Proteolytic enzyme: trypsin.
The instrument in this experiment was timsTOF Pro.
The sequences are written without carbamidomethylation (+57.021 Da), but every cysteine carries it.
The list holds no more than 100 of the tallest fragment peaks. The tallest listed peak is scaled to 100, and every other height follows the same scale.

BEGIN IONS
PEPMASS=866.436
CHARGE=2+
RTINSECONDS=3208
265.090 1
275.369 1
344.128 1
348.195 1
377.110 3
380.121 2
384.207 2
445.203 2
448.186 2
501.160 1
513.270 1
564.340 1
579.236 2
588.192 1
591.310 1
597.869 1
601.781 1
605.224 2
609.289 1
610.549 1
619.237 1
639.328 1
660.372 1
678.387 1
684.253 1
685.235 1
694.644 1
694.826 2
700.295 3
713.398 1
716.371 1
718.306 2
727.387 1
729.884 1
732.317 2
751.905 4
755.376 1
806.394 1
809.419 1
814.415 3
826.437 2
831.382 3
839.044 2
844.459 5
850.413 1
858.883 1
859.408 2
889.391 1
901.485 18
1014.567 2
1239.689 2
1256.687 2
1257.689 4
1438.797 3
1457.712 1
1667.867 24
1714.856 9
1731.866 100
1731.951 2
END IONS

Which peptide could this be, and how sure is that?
{"NDM(+15.99)VELLGPRPFAEK": 0.99}

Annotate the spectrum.
mz,ion
1731.866,precursor
901.485,y8
844.459,y7
751.905,y13^2+
377.110,b3
1438.797,y13-CH4SO
700.295,b6-H2O
831.382,b7
1014.567,y9
718.306,b6
1256.687,y11
605.224,b5
1239.689,y11-NH3
588.192,b5-NH3
678.387,y12^2+
564.340,y10^2+
591.310,y5
809.419,y14^2+

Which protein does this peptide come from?
Mitochondrial inner membrane m-AAA protease component AFG3L2 (AFG3L2, Q2KJI7), residues 740 to 754.

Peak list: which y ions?
y5, y7, y8, y9, y10, y11, y12, y13 and y14.

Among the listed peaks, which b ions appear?
b3, b5, b6 and b7.